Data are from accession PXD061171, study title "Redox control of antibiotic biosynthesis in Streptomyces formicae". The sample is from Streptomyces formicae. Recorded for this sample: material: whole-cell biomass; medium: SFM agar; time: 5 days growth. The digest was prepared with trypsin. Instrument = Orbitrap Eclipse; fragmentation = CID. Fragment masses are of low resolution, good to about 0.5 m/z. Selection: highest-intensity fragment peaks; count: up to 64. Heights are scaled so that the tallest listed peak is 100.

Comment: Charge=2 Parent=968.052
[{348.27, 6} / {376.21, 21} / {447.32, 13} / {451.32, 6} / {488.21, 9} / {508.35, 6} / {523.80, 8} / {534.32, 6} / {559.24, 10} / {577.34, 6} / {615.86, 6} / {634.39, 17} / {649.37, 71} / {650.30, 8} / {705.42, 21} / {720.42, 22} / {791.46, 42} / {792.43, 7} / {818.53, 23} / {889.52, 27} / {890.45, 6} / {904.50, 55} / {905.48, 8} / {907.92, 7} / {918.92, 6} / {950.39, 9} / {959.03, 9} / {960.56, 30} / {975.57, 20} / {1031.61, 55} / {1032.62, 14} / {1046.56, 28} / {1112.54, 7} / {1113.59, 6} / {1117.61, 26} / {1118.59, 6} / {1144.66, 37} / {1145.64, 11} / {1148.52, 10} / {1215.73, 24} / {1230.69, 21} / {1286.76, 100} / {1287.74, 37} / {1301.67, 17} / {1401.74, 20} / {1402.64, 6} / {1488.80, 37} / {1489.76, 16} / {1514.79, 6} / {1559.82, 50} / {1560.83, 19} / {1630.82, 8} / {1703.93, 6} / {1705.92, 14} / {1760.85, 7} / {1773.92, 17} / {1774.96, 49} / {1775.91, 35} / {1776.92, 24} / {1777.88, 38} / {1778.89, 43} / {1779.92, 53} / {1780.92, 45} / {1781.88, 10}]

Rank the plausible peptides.
(+304.21)-AASDAALAAALAGGVVFR
Match confidence: 0.99
Competing matches: -

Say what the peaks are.
1286.76 is y14 | 649.37 is b4 | 904.50 is b7 | 1031.61 is y11 | 1559.82 is y17 | 791.46 is b6 | 1144.66 is y12 | 1488.80 is y16 | 1287.74 is y14 iso1 | 960.56 is y10 | 1046.56 is b9 | 889.52 is y9 | 1117.61 is b10 | 1215.73 is y13 | 818.53 is y8 | 720.42 is b5 | 376.21 is b1 | 705.42 is y7 | 1230.69 is b11 | 975.57 is b8 | 1401.74 is y15 | 1560.83 is y17 iso1 | 634.39 is y6 | 1301.67 is b12 | 1489.76 is y16 iso1 | 1032.62 is y11 iso1 | 447.32 is b2 | 1145.64 is y12 iso1 | 559.24 is y5-H2O | 959.03 is p-H2O^2 | 650.30 is b4 iso1 | 905.48 is b7 iso1 | 1760.85 is b17 | 792.43 is b6 iso1 | 890.45 is y9 iso1 | 1402.64 is y15 iso1 | 1118.59 is b10 iso1 | 577.34 is y5 | 348.27 is a1 | 1514.79 is b15 | 534.32 is b3

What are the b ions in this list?
b1, b2, b3, b4, b5, b6, b7, b8, b9, b10, b11, b12, b15 and b17.

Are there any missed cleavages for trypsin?
Count: 0.

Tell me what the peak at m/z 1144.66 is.
The peak at m/z 1144.66 is the ion y12, which here means the last 12 residues (LAAALAGGVVFR), charge 1+.